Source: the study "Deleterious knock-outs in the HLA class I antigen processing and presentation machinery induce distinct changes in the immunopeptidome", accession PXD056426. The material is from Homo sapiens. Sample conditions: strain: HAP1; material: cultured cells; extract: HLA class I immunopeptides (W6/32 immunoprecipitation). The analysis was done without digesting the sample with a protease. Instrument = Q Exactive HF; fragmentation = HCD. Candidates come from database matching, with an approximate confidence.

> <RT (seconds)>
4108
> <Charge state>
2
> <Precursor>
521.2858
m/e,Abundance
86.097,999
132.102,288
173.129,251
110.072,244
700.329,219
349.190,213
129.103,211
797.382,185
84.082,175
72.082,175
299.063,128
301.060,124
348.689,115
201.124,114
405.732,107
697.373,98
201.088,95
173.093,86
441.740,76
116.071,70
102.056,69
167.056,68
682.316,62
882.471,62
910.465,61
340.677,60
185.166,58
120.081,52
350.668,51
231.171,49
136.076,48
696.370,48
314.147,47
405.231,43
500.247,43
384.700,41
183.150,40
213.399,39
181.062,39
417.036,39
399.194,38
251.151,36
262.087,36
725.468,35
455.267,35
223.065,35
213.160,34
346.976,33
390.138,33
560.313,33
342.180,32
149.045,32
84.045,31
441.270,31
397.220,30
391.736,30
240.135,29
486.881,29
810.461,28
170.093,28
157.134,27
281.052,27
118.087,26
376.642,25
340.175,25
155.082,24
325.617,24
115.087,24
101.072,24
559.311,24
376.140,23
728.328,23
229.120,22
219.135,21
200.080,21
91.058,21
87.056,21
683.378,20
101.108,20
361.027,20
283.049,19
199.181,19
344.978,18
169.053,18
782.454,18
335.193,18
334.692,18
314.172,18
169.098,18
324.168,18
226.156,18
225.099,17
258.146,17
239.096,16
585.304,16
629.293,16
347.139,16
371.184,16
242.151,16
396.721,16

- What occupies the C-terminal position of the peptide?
  It is leucine or isoleucine (L/I).

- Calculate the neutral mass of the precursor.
  The value is 1040.557 Da, the product of (m/z − 1.00728) and 2.

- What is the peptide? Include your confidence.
  AELRDDPII
Reliability: 0.98
Runners-up: -

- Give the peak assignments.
  immonium E-H2O = 84.045, immonium L/I = 86.097, immonium E = 102.056, y1 = 132.102, a2 = 173.093, b2 = 201.088, b3 = 314.172, b6^2 = 350.668, b7^2 = 399.194, internal LRDD = 500.247, b5 = 585.304, b6-H2O = 682.316, b6 = 700.329, b7 = 797.382, a8 = 882.471, b8 = 910.465